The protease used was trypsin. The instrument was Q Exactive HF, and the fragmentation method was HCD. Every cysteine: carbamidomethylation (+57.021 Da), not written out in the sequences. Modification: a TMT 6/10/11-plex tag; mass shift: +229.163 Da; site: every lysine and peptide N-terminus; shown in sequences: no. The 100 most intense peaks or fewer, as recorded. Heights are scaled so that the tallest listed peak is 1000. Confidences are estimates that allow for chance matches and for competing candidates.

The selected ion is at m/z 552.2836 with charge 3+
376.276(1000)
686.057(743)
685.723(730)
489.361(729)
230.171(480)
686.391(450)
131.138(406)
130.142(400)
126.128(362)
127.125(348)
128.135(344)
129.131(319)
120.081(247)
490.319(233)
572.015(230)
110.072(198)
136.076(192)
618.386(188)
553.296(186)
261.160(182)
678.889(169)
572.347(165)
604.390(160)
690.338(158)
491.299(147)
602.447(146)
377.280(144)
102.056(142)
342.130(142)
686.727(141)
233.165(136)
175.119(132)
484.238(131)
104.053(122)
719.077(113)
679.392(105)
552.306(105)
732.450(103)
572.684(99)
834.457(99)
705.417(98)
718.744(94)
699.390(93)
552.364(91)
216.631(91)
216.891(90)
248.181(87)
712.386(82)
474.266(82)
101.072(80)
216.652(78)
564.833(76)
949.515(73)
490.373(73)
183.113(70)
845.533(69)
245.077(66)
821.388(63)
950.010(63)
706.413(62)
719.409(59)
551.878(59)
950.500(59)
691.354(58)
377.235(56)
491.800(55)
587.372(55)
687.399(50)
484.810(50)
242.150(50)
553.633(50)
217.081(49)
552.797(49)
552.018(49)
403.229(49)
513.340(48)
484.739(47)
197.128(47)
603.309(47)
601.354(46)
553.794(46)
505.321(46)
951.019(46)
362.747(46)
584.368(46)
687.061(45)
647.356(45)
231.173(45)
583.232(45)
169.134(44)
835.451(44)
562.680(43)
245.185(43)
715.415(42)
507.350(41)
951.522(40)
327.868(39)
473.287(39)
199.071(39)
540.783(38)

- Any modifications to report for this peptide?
  Negative.

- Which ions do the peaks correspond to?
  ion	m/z
immonium Q	101.072
immonium E	102.056
immonium M	104.053
immonium F	120.081
tag reporter	126.128
tag reporter	127.125
tag reporter	128.135
tag reporter	129.131
tag reporter	130.142
tag reporter	131.138
y_1	175.119
cleaved tag	230.171
cleaved tag 13C	231.173
b_1	377.235
y_3	403.229
y_4	474.266
b_2	490.319
b_3-NH3	601.354
y_5	603.309
b_3	618.386
y_6	690.338
b_4	705.417
y_7	821.388
b_5	834.457

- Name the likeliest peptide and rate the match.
  FIQSEMSEAVER, probability 99%

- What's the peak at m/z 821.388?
  m/z 821.388 = y_7; the last 7 residues (MSEAVER), charge 1+.

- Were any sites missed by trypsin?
  No missed cleavages.

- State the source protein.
  Proline-rich coiled-coil 2B (Prrc2b, D3ZZ51), residues 493 to 504.